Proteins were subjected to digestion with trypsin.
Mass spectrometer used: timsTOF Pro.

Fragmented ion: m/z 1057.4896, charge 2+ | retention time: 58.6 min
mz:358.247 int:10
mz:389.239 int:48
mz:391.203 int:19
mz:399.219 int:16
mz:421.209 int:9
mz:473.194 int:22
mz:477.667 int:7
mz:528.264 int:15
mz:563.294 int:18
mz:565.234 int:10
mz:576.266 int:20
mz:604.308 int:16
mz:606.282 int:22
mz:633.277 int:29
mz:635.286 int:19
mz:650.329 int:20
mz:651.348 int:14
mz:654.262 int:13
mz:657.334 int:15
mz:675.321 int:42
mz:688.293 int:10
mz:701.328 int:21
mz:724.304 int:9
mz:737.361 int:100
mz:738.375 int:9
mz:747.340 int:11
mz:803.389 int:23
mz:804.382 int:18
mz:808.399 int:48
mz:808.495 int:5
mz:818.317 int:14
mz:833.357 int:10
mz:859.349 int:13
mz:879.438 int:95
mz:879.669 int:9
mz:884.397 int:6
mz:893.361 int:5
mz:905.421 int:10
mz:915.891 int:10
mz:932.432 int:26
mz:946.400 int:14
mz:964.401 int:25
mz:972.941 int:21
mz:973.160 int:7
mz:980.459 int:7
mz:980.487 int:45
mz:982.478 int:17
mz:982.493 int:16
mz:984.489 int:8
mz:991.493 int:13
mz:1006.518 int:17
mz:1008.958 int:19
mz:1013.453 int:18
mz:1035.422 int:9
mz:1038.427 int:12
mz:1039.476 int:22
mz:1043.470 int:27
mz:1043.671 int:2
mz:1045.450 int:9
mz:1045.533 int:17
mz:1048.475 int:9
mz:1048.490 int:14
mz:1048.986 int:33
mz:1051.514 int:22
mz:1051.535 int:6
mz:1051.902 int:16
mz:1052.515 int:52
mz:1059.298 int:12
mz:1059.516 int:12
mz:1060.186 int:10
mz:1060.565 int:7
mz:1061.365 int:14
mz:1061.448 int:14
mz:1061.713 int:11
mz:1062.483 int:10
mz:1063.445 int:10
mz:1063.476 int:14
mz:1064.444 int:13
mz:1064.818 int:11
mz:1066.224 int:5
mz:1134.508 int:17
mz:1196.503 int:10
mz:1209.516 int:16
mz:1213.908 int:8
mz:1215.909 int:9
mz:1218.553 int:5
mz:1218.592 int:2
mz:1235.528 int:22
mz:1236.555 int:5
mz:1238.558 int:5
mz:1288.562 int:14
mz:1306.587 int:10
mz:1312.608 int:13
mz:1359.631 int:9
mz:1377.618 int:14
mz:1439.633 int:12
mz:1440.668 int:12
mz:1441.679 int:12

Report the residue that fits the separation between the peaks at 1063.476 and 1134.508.
Between the peaks lies a gap of 71.032, matching alanine (A), for which the residue mass is 71.037.

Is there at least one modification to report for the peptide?
No, there is none to report.

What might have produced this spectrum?
VALDFEQEMATAASSSSLEK (0.99)

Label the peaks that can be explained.
389.239 [y3]; 563.294 [y5]; 650.329 [y6]; 737.361 [y7]; 808.399 [y8]; 879.438 [y9]; 980.487 [y10]; 1051.535 [y11]; 1439.633 [y14]; 915.891 [y17^2]; 399.219 [b4]; 675.321 [b6]; 803.389 [b7]; 932.432 [b8]; 1063.476 [b9]; 1134.508 [b10]; 1235.528 [b11]; 1306.587 [b12]; 1377.618 [b13]; 657.334 [b6-H2O]; 1045.450 [b9-H2O]; 1218.553 [b11-NH3]; 1288.562 [b12-H2O]; 1359.631 [b13-H2O]; 1048.490 [parent-H2O^2]; 1048.986 [parent-NH3^2]

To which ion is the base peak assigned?
m/z 737.361 is y7: the last 7 residues (SSSSLEK), charge 1+.

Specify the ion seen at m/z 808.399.
The ion y8 gives the peak at m/z 808.399; it corresponds to the last 8 residues (ASSSSLEK), charge 1+.

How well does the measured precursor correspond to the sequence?
The error is -11.3 ppm, given a calculated m/z of 1057.5015.

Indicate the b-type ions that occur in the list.
b4, b6, b7, b8, b9, b10, b11, b12 and b13.